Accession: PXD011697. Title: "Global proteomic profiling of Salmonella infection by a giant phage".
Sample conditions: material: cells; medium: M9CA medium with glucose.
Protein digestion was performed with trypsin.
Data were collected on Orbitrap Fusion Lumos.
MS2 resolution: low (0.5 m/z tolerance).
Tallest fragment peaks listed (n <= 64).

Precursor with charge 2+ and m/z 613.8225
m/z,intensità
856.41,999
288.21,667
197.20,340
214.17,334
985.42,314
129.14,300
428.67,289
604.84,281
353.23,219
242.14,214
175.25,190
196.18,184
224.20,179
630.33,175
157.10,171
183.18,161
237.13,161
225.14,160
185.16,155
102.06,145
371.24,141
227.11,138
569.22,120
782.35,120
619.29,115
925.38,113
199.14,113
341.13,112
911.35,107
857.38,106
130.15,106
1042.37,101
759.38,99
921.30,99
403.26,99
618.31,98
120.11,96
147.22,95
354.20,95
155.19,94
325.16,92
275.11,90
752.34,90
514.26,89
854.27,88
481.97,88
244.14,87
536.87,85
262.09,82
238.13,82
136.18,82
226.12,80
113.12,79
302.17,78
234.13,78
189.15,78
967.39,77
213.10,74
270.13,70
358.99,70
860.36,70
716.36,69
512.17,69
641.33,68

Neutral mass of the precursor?
The m/z less the proton mass (1.00728), all multiplied by 2, is 1225.630 Da.

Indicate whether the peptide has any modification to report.
Modifications to report: none.

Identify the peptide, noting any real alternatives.
QLEPENLDLR
Match probability: 99%
Other contenders: nothing close

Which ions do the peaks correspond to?
ion	m/z
y1-H2O	157.10
y1	175.25
a2	214.17
b2-H2O	224.20
b2	242.14
y2-H2O	270.13
y2	288.21
b3-H2O	353.23
b3	371.24
y3	403.26
precursor-H2O(2+)	604.84
y5	630.33
y6	759.38
y7	856.41
y7 13C	857.38
y8-H2O	967.39
y8	985.42

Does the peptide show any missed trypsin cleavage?
No missed cleavages.